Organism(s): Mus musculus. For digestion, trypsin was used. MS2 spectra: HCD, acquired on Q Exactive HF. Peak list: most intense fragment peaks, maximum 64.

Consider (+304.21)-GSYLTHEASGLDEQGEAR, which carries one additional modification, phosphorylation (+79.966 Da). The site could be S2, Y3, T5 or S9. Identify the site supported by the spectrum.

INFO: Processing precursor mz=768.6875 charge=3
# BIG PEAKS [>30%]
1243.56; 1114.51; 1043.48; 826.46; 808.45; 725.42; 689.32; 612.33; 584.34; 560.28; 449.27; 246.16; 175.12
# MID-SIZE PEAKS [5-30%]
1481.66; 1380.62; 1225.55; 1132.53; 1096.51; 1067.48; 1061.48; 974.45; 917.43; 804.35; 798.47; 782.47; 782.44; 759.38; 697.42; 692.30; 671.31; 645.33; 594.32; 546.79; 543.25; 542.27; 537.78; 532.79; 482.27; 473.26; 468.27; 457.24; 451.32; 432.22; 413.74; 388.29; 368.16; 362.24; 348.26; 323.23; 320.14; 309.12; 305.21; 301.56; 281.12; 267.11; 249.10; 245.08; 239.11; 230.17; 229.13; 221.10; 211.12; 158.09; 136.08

The position is S9, as in (+304.21)-GSYLTHEAS(+79.97)GLDEQGEAR. The observation of b(6) 2+ at 482.27, b(7) 2+ at 546.79 and b(5) at 826.46 is consistent with S9 and inconsistent with T5. The ion evidence from b(3) at 612.33, b(4) at 725.42 and b(5) at 826.46 matches a modified S9 and not a modification on Y3. The observation of b(3) at 612.33, b(4) at 725.42 and b(5) at 826.46 is consistent with S9 and inconsistent with S2.

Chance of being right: 0.99
Fragment matches: 175.12 (y(1)) | 246.16 (y(2)) | 432.22 (y(4)) | 560.28 (y(5)) | 689.32 (y(6)) | 804.35 (y(7)) | 917.43 (y(8)) | 974.45 (y(9)) | 362.24 (b(1)) | 449.27 (b(2)) | 612.33 (b(3)) | 725.42 (b(4)) | 826.46 (b(5)) | 482.27 (b(6) 2+) | 546.79 (b(7) 2+) | 158.09 (y(1)-NH3) | 229.13 (y(2)-NH3) | 542.27 (y(5)-H2O) | 543.25 (y(5)-NH3) | 671.31 (y(6)-H2O) | 1043.48 (y(10)-H3PO4) | 1114.51 (y(11)-H3PO4) | 1243.56 (y(12)-H3PO4) | 1380.62 (y(13)-H3PO4) | 1481.66 (y(14)-H3PO4) | 594.32 (b(3)-H2O) | 808.45 (b(5)-H2O) | 473.26 (b(6)-H2O 2+) | 537.78 (b(7)-H2O 2+) | 645.33 (b(10)-H3PO4 2+) | 759.38 (b(12)-H3PO4 2+) | 584.34 (a(3)) | 697.42 (a(4)) | 798.47 (a(5)) | 211.12 (int. TH-CO) | 221.10 (int. TH-H2O) | 239.11 (int. TH) | 245.08 (int. DE) | 249.10 (int. HE-H2O) | 267.11 (int. HE) | 368.16 (int. THE) | 136.08 (imm Y) | 305.21 (intact tag)